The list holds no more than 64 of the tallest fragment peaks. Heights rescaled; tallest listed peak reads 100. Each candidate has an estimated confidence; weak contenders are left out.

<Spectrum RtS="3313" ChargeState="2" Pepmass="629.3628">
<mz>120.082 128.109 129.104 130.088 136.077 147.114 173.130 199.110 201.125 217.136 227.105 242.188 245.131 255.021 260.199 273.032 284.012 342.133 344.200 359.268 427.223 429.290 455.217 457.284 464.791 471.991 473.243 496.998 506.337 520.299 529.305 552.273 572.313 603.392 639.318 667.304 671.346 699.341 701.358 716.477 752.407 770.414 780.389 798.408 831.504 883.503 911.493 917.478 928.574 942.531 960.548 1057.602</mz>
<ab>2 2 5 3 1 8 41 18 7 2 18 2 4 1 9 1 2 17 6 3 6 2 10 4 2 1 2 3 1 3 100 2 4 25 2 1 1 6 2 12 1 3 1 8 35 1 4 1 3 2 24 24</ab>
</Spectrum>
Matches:
- SIPEDLPFVLK 0.50
- SIPEDIPFVLK 0.50
Mass alone cannot separate the I and L versions.
Precursor neutral mass: 1256.711 Da
Assigned peaks, assuming the first: 120.082 is imm(F), 129.104 is y_1-H2O, 130.088 is y_1-NH3, 147.114 is y_1, 173.130 is a_2, 199.110 is PE-CO internal, 201.125 is b_2, 217.136 is PF-CO internal, 227.105 is PE internal, 242.188 is y_2-H2O, 245.131 is PF internal, 260.199 is y_2, 342.133 is PED internal, 344.200 is PFV internal, 359.268 is y_3, 427.223 is b_4, 455.217 is IPED internal, 457.284 is LPFV internal, 473.243 is DLPF internal, 506.337 is y_4, 520.299 is y_9-H2O++, 529.305 is y_9++, 552.273 is PEDLP internal, 603.392 is y_5, 699.341 is PEDLPF internal, 716.477 is y_6, 831.504 is y_7, 942.531 is y_8-H2O, 960.548 is y_8, 1057.602 is y_9

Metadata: Derived from Homo sapiens. Fragmentation: HCD.